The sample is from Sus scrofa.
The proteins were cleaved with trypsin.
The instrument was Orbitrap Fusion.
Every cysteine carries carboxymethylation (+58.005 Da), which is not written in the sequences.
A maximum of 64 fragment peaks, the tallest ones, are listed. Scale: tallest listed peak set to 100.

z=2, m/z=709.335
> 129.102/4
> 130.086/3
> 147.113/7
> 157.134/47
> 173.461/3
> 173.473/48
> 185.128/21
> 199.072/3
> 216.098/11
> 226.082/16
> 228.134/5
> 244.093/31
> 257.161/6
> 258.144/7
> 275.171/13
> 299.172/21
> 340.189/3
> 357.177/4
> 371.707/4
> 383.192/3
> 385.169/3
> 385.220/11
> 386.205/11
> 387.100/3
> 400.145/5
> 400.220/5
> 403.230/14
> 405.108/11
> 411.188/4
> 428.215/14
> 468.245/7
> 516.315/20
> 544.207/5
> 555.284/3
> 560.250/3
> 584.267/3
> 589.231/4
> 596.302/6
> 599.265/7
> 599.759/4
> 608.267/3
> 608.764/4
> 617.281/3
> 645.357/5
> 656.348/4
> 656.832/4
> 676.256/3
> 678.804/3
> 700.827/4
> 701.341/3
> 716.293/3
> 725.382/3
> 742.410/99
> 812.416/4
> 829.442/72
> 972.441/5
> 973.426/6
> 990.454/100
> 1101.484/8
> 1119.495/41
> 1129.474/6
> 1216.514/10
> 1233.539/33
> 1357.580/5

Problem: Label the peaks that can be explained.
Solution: 147.113 = y_1 +K; 275.171 = y_2 +Q; 403.230 = y_3 +Q; 516.315 = y_4 +L; 645.357 = y_5 +E; 742.410 = y_6 +P; 371.707 = y_6^2; 829.442 = y_7 +S; 990.454 = y_8 +C; 1119.495 = y_9 +E; 560.250 = y_9^2; 1233.539 = y_10 +N; 617.281 = y_10^2; 185.128 = b_2 +AL; 299.172 = b_3 +N; 428.215 = b_4 +E; 589.231 = b_5 +C; 676.256 = b_6 +S; 129.102 = y_1-H2O; 130.086 = y_1-NH3; 257.161 = y_2-H2O; 258.144 = y_2-NH3; 385.220 = y_3-H2O; 386.205 = y_3-NH3; 725.382 = y_6-NH3; 812.416 = y_7-NH3; 972.441 = y_8-H2O; 973.426 = y_8-NH3; 1101.484 = y_9-H2O; 1216.514 = y_10-NH3; 608.267 = y_10-H2O^2; 608.764 = y_10-NH3^2; 411.188 = b_4-NH3; 157.134 = a_2; 400.220 = a_4; 700.827 = precursor-NH3^2; 216.098 = int. NE-CO; 226.082 = int. NE-H2O; 228.134 = int. LN; 244.093 = int. NE; 340.189 = int. PEL; 357.177 = int. LNE; 387.100 = int. NEC-H2O; 405.108 = int. NEC; 468.245 = int. PELQ; 596.302 = int. PELQQ

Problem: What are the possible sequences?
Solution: ALNECSPELQQK
How sure: firm
Also possible: none in contention

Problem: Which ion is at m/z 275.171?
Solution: It is y_2 at m/z 275.171: the last 2 residues (QK), charge 1+.

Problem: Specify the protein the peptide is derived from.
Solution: Carbonyl reductase [NADPH] 1 (CBR1, Q28960), residues 146 to 157; it is shared, with other genes numbering 34.